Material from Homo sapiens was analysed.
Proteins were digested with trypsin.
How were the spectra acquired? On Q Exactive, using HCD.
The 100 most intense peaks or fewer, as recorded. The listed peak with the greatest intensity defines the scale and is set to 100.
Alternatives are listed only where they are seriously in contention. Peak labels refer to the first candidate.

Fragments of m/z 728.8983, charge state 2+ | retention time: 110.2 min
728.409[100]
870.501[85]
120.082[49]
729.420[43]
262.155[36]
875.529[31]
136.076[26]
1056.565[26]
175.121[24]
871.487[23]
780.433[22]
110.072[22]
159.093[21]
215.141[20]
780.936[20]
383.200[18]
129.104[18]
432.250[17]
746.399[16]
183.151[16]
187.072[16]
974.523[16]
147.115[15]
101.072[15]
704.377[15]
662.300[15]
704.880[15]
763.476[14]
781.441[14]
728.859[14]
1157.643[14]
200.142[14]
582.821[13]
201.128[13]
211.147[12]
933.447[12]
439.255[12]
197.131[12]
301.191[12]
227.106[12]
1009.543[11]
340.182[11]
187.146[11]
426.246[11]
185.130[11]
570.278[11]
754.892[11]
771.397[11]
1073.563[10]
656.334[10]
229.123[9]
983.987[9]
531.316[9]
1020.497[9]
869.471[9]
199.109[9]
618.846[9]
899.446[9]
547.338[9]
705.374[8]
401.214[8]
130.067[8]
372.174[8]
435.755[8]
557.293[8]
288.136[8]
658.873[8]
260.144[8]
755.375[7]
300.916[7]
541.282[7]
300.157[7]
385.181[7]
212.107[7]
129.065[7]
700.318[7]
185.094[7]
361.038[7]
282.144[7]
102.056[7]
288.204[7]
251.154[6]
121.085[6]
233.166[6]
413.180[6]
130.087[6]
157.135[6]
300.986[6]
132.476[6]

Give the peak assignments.
147.115 (y1+), 432.250 (y4+), 531.316 (y5+), 870.501 (y8+), 435.755 (y8++), 1056.565 (y9+), 1157.643 (y10+), 187.072 (b2+), 300.157 (b3+), 401.214 (b4+), 129.104 (y1-H2O+), 130.087 (y1-NH3+), 282.144 (b3-H2O+), 383.200 (b4-H2O+), 102.056 (a1+), 159.093 (W immonium)

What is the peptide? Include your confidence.
EGLTWPELVIGDK [0.99]